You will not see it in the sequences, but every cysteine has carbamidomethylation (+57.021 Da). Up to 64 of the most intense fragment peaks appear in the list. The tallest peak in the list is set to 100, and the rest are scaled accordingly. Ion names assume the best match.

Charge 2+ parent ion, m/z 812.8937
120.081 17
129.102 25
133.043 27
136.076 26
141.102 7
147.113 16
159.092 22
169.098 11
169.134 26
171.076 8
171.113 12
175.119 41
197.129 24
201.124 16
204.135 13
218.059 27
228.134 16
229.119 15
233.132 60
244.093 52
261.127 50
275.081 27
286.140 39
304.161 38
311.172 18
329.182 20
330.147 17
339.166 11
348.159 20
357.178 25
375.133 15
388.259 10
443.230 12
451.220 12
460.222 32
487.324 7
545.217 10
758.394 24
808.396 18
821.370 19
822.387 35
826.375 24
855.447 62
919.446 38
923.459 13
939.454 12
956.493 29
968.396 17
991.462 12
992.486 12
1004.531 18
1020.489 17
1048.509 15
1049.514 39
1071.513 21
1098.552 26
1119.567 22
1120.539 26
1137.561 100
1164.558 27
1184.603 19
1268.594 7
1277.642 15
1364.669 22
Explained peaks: 147.113 = y1+ +K; 826.375 = y6+; 939.454 = y7+ +I; 1137.561 = y9+ +PT; 1268.594 = y10+ +M; 229.119 = b2+ +ID; 286.140 = b3+ +G; 357.178 = b4+ +A; 129.102 = y1-H2O+; 1120.539 = y9-NH3+; 339.166 = b4-H2O+; 201.124 = a2+; 329.182 = a4+; 244.093 = internal DGA; 330.147 = internal MPT; 375.133 = internal DGAM; 443.230 = internal MPTI; 133.043 = Imm-C(cam); 136.076 = Imm-Y
Assignment: IDGAMPTINYCLEK - 0.99
PTMs: only the fixed ones | Molecular formula: C70H113N17O23S2 | Explained intensity: 32% | Bond coverage: 7 of 13 | Observed mass: 1623.773 Da

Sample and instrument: The sample under study is from Phaeocystis antarctica. The peptides come from proteins digested with trypsin. Instrument used: Q Exactive.